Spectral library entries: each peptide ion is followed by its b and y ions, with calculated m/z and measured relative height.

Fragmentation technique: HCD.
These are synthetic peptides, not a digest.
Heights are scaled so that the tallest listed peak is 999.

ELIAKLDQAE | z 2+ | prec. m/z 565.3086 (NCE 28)
148.060 = 999 y1 / 219.098 = 603 y2 / 243.134 = 789 b2 / 347.156 = 52 y3 / 356.218 = 111 b3 /
427.255 = 41 b4 / 444.245 = 53 y8++ / 456.263 = 13 b8++ / 462.183 = 35 y4 / 491.782 = 7 b9++ /
500.787 = 5 y9++ / 555.350 = 17 b5 / 575.267 = 60 y5 / 668.434 = 35 b6 / 703.362 = 312 y6 /
774.399 = 795 y7 / 783.461 = 87 b7 / 887.483 = 650 y8 / 911.520 = 81 b8 / 982.557 = 47 b9 /
1000.567 = 14 y9

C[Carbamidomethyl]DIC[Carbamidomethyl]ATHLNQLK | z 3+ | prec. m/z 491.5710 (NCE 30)
147.113 = 360 y1 / 260.197 = 111 y2 / 276.065 = 441 b2 / 376.724 = 221 y6++ / 388.255 = 29 y3 /
389.149 = 167 b3 / 427.248 = 136 y7++ / 429.665 = 35 b7++ / 462.767 = 288 y8++ / 502.298 = 197 y4 /
542.782 = 999 y9++ / 599.324 = 483 y10++ / 615.382 = 313 y5 / 656.838 = 378 y11++ / 752.441 = 236 y6 /
853.489 = 180 y7 / 924.526 = 202 y8 / 1084.557 = 128 y9

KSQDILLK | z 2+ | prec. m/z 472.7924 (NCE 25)
147.113 = 407 y1 / 216.134 = 46 b2 / 260.197 = 217 y2 / 343.198 = 20 b6++ / 344.193 = 15 b3 /
365.229 = 4 y6++ / 373.281 = 75 y3 / 408.745 = 7 y7++ / 459.220 = 192 b4 / 486.365 = 225 y4 /
572.304 = 120 b5 / 601.392 = 70 y5 / 685.388 = 323 b6 / 729.451 = 160 y6 / 798.472 = 397 b7 /
816.483 = 999 y7

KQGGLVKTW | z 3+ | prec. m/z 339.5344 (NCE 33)
157.595 = 12 b3++ / 186.106 = 19 b4++ / 205.097 = 506 y1 / 257.161 = 160 b2 / 267.158 = 43 y4++ /
306.145 = 999 y2 / 314.182 = 223 b3 / 371.204 = 814 b4 / 434.240 = 754 y3 / 484.288 = 408 b5 /
533.308 = 241 y4 / 583.356 = 63 b6

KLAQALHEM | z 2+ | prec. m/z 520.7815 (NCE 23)
150.058 = 18 y1 / 242.186 = 94 b2 / 279.101 = 115 y2 / 313.223 = 34 b3 / 381.735 = 211 b7++ /
416.160 = 212 y3 / 441.282 = 22 b4 / 446.256 = 999 b8++ / 456.734 = 14 y8++ / 529.244 = 73 y4 /
600.281 = 103 y5 / 625.403 = 152 b6 / 728.340 = 81 y6 / 762.462 = 334 b7 / 799.377 = 471 y7 /
891.505 = 17 b8 / 912.461 = 382 y8

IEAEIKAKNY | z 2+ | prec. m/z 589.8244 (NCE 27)
182.081 = 171 y1 / 243.134 = 775 b2 / 296.124 = 140 y2 / 314.171 = 188 b3 / 368.721 = 26 y6++ /
424.219 = 81 y3 / 433.243 = 22 y7++ / 442.266 = 71 b8++ / 443.214 = 215 b4 / 468.761 = 525 y8++ /
495.256 = 125 y4 / 499.287 = 295 b9++ / 533.282 = 380 y9++ / 556.298 = 73 b5 / 623.351 = 282 y5 /
684.393 = 49 b6 / 736.435 = 283 y6 / 755.430 = 185 b7 / 865.478 = 197 y7 / 883.525 = 155 b8 /
936.515 = 999 y8 / 1065.557 = 253 y9